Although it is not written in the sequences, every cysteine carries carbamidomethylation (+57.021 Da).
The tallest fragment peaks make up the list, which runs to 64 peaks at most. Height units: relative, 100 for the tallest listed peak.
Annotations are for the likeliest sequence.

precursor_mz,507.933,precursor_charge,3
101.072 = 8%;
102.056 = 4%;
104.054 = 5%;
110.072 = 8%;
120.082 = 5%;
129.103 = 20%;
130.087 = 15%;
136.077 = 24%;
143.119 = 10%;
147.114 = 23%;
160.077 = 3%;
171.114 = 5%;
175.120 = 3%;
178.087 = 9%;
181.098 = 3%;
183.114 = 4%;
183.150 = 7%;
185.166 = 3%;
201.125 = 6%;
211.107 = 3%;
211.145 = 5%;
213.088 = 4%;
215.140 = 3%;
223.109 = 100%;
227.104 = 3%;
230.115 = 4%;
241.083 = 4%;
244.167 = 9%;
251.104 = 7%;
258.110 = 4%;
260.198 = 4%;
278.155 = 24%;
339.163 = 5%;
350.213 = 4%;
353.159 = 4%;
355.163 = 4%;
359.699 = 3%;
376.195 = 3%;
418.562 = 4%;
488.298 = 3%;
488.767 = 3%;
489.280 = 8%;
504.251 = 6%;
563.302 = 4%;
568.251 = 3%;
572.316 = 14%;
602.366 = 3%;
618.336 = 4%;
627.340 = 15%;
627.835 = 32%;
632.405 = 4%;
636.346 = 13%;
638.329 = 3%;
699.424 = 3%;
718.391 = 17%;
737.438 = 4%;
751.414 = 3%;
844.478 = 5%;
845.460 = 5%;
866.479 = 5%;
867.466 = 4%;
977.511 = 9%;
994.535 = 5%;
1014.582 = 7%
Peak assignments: [(101.07, "Q immonium"), (102.06, "E immonium"), (104.05, "M immonium"), (129.10, "y1-H2O"), (130.09, "y1-NH3"), (136.08, "Y immonium"), (143.12, "internal GL-CO"), (147.11, "y1"), (171.11, "internal GL"), (183.15, "internal LP-CO"), (211.15, "internal LP"), (223.11, "a2"), (227.10, "internal PE"), (230.12, "internal QE-CO"), (251.10, "b2"), (258.11, "internal QE"), (278.16, "y2"), (504.25, "y4"), (572.32, "y10++"), (627.34, "y11-H2O++"), (627.84, "y11-NH3++"), (636.35, "y11++"), (844.48, "y7"), (1014.58, "y9")]
Candidate: SYQEGLARLPEMK - 99%
Modified residues: none; Calculated monoisotopic mass: 1520.7657 Da; Explained intensity: 66%; Bonds covered: 7 of 12; Source protein: Protein AAR2 homolog (AAR2, Q9Y312); Protein's organism: Homo sapiens; Precursor neutral mass: 1520.777 Da; Residues the ladder does not order: S1-Y2, G5-L6, A7-L9, P10-E11

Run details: The origin of the sample is Homo sapiens. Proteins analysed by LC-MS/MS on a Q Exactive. The sample: method: Q Exactive, LC-MS/MS. Cleavage enzyme: trypsin. Frag. method: HCD.